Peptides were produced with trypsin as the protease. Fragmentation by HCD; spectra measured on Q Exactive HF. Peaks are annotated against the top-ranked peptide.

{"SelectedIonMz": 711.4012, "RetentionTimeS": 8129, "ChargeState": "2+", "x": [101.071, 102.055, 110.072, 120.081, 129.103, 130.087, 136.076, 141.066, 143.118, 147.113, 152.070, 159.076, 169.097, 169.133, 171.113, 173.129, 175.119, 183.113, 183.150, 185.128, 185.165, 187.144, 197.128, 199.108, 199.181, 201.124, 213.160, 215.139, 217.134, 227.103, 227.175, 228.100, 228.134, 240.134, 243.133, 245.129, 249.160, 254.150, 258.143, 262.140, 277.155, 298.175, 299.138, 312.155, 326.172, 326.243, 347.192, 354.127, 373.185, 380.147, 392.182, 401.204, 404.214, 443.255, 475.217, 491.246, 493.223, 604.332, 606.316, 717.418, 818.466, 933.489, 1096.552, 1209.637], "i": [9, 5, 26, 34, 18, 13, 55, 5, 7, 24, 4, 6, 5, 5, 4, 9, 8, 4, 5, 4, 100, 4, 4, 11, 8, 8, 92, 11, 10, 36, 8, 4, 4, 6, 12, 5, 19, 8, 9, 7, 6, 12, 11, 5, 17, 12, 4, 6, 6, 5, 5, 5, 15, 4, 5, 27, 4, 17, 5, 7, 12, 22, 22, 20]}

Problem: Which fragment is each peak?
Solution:
y1 +K 147.113
y3 +AE 347.192
y4 +G 404.214
y5 +S 491.246
y7 +LL 717.418
y9 +DT 933.489
y10 +Y 1096.552
y11 +L 1209.637
b2 +IV 213.160
b3 +L 326.243
b5 +YD 604.332
b7 +TL 818.466
y1-H2O 129.103
y1-NH3 130.087
y2-H2O 258.143
a2 185.165
int. LS-CO 173.129
int. LS-H2O 183.113
int. TL-CO 187.144
int. TL-H2O 197.128
int. LL-CO 199.181
int. LS 201.124
int. TL 215.139
int. LL 227.175
int. LY-CO 249.160
int. LY 277.155
int. YDT 380.147
int. LYD 392.182
imm E 102.055
imm Y 136.076

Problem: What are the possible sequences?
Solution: IVLYDTLLSGAEK
Certainty: 0.99

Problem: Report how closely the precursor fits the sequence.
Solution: The deviation from the calculated m/z of 711.3979 is +4.6 ppm.

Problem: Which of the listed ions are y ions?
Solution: y1, y3, y4, y5, y7, y9, y10 and y11.